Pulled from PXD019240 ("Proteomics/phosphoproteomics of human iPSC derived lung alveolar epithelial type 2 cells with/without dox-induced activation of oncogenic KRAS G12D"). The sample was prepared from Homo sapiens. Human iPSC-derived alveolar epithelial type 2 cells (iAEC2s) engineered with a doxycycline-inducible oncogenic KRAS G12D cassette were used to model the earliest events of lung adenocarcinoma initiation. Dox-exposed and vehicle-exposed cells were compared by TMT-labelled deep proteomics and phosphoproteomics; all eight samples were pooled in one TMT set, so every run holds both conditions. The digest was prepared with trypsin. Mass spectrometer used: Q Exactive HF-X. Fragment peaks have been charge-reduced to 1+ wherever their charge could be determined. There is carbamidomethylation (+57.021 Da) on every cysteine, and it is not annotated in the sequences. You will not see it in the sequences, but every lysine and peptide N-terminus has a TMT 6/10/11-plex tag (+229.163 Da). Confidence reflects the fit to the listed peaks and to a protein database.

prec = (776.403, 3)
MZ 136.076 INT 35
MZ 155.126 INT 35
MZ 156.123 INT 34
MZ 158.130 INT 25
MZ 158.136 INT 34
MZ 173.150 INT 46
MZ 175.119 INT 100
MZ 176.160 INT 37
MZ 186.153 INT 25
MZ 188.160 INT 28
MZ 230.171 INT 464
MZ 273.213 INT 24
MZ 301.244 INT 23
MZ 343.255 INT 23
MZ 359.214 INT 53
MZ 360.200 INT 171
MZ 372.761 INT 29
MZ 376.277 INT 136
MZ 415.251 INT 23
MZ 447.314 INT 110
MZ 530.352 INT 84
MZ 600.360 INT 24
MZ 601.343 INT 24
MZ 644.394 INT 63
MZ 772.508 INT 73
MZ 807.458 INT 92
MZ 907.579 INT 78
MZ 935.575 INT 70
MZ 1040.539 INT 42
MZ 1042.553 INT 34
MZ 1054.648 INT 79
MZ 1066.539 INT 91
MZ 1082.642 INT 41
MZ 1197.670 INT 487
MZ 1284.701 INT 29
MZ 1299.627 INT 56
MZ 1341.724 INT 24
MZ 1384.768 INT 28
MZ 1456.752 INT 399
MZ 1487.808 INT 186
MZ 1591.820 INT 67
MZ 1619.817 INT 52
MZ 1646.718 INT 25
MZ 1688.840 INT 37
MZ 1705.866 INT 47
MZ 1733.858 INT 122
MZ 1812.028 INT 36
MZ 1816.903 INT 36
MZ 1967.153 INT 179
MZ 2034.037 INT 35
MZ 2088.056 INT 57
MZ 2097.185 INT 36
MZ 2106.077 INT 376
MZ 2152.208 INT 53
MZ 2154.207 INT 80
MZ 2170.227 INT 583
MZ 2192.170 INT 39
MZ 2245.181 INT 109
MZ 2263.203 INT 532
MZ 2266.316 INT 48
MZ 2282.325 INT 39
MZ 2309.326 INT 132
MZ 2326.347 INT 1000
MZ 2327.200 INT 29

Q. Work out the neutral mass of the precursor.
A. Multiplying (m/z − 1.00728) by 3 gives a neutral mass of 2326.187 Da.

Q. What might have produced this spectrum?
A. GQKYFDSGDYNM(ox)AK
Confidence: secure, 99%

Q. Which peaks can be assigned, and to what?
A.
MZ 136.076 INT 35 immonium Y
MZ 155.126 INT 35 ?
MZ 156.123 INT 34 ?
MZ 158.130 INT 25 ?
MZ 158.136 INT 34 ?
MZ 173.150 INT 46 ?
MZ 175.119 INT 100 ?
MZ 176.160 INT 37 ?
MZ 186.153 INT 25 ?
MZ 188.160 INT 28 ?
MZ 230.171 INT 464 intact tag
MZ 273.213 INT 24 ?
MZ 301.244 INT 23 ?
MZ 343.255 INT 23 ?
MZ 359.214 INT 53 ?
MZ 360.200 INT 171 ?
MZ 372.761 INT 29 ?
MZ 376.277 INT 136 y(1)
MZ 415.251 INT 23 b(2)
MZ 447.314 INT 110 y(2)
MZ 530.352 INT 84 y(3)-CH4SO
MZ 600.360 INT 24 ?
MZ 601.343 INT 24 ?
MZ 644.394 INT 63 y(4)-CH4SO
MZ 772.508 INT 73 b(3)
MZ 807.458 INT 92 y(5)-CH4SO
MZ 907.579 INT 78 a(4)
MZ 935.575 INT 70 b(4)
MZ 1040.539 INT 42 ?
MZ 1042.553 INT 34 ?
MZ 1054.648 INT 79 a(5)
MZ 1066.539 INT 91 y(8)-CH4SO
MZ 1082.642 INT 41 b(5)
MZ 1197.670 INT 487 b(6)
MZ 1284.701 INT 29 b(7)
MZ 1299.627 INT 56 ?
MZ 1341.724 INT 24 b(8)
MZ 1384.768 INT 28 ?
MZ 1456.752 INT 399 b(9)
MZ 1487.808 INT 186 ?
MZ 1591.820 INT 67 a(10)
MZ 1619.817 INT 52 b(10)
MZ 1646.718 INT 25 ?
MZ 1688.840 INT 37 ?
MZ 1705.866 INT 47 a(11)
MZ 1733.858 INT 122 b(11)
MZ 1812.028 INT 36 ?
MZ 1816.903 INT 36 b(12)-CH4SO
MZ 1967.153 INT 179 ?
MZ 2034.037 INT 35 ?
MZ 2088.056 INT 57 ?
MZ 2097.185 INT 36 ?
MZ 2106.077 INT 376 ?
MZ 2152.208 INT 53 ?
MZ 2154.207 INT 80 ?
MZ 2170.227 INT 583 ?
MZ 2192.170 INT 39 ?
MZ 2245.181 INT 109 ?
MZ 2263.203 INT 532 ?
MZ 2266.316 INT 48 ?
MZ 2282.325 INT 39 ?
MZ 2309.326 INT 132 ?
MZ 2326.347 INT 1000 ?
MZ 2327.200 INT 29 parent

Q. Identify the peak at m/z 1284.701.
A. m/z 1284.701 is labelled b(7), which refers to the first 7 residues (GQKYFDS), charge 1+.

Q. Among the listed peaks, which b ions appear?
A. b2, b3, b4, b5, b6, b7, b8, b9, b10 and b11.

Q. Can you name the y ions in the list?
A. y1 and y2.

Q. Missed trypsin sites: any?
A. Count: 1. Location: after K3.